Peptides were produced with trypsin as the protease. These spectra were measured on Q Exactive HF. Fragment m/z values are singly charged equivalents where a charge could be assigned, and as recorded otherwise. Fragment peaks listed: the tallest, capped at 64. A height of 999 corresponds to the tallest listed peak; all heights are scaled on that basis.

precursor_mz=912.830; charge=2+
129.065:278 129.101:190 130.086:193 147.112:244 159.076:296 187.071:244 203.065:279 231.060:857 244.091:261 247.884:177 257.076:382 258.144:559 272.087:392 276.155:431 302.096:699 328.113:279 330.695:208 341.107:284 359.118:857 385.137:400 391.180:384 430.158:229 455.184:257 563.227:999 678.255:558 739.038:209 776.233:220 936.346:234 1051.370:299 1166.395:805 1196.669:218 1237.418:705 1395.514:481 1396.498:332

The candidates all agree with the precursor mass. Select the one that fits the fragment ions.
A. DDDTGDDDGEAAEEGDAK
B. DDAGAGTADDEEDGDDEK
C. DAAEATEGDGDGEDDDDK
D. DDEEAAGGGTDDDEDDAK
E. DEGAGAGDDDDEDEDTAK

B = DDAGAGTADDEEDGDDEK.

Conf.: confident
Annotated peaks: internal-AG 129.065 | y(1)-H2O 129.101 | y(1)-NH3 130.086 | y(1) 147.112 | internal-GT 159.076 | internal-DA 187.071 | a(2) 203.065 | b(2) 231.060 | internal-DAG 244.091 | y(2)-H2O 258.144 | y(2) 276.155 | b(3) 302.096 | b(4)-H2O 341.107 | b(4) 359.118 | y(3) 391.180 | b(5) 430.158 | y(5) 563.227 | y(6) 678.255 | y(8) 936.346 | y(9) 1051.370 | y(10) 1166.395 | y(11) 1237.418 | y(13) 1395.514